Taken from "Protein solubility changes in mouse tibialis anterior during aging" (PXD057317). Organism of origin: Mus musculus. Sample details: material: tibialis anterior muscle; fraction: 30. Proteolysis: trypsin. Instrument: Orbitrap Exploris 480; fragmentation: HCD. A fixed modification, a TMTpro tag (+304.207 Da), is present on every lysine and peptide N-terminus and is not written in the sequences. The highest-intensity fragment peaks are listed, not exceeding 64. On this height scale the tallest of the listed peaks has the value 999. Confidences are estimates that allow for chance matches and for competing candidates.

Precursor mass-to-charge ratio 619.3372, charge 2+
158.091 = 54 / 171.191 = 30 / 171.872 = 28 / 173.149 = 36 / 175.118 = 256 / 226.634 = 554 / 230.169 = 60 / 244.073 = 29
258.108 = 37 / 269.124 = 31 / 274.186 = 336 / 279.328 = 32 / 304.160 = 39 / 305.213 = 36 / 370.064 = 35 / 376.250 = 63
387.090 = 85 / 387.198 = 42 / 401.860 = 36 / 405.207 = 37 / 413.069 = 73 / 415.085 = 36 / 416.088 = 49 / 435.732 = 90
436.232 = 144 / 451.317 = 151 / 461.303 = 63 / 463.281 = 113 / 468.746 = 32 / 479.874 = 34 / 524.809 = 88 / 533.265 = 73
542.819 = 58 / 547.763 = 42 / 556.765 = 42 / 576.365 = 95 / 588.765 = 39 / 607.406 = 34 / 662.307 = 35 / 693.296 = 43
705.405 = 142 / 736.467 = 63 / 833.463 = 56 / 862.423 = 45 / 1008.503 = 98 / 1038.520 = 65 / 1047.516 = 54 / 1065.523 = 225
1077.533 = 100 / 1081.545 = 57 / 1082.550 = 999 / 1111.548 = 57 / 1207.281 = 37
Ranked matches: {"ASLEQTER": "99%"}
Formula: C45[13C]7H89N13[15N]2O19
Precursor mass error: -2.9 ppm
Matched intensity: 21%
Backbone bonds with an ion: 7 of 7
Protein match: Myosin-4 (Myh4, Q5SX39)
Residues: 1694-1701
Ion assignments:
y1-NH3 158.091
y1 175.118
y2 304.160
intact tag 305.213
b1 376.250
y3-H2O 387.198
y3 405.207
b2 463.281
y4 533.265
b3 576.365
y5 662.307
b4 705.405
b5 833.463
y7 862.423